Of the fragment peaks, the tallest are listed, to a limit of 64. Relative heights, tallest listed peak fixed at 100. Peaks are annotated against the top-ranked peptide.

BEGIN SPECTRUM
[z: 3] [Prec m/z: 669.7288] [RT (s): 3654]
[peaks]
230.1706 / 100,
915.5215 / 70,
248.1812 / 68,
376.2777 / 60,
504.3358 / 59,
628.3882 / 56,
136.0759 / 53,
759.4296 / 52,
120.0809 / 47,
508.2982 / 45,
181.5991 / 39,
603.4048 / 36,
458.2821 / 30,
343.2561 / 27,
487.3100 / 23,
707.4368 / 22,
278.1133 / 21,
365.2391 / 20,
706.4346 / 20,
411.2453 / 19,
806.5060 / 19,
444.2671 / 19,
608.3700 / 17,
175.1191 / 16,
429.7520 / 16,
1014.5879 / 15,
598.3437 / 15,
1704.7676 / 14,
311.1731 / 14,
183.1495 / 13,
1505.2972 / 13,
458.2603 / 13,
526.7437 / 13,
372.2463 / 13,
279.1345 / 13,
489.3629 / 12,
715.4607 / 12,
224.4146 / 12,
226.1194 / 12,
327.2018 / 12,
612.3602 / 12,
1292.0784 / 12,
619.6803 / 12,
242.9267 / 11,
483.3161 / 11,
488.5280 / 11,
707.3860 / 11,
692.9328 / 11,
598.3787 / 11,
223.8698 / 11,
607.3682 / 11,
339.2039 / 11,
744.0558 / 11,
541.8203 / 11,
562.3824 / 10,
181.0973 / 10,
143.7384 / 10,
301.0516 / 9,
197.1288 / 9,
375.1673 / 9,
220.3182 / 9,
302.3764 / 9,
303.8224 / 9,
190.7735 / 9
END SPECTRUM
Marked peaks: 376.2777: y1, 504.3358: y2, 603.4048: y3, 444.2671: b2, 628.3882: b4, 759.4296: b5, 915.5215: b7, 1014.5879: b8, 487.3100: a3, 327.2018: int. NLV, 136.0759: Imm-Y, 230.1706: whole tag
Shortlist:
1. (tmt)-DVALMVGVYNLVQK(tmt) (firm, 99%)
Molecular formula: C86[13C]8H157N19[15N]2O24S
Monoisotopic mass: 2006.1640 Da
Matched intensity: 40%
Backbone bonds with an ion: 8 of 13
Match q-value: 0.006
Residues the ladder does not order: D1-V2, A3-L4, V6-G7, Y9-L11

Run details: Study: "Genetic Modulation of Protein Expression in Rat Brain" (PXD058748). The specimen is from Rattus norvegicus. Sample conditions: material: whole brain. The peptides come from proteins digested with trypsin. Fragmentation by HCD; spectra measured on Orbitrap Fusion.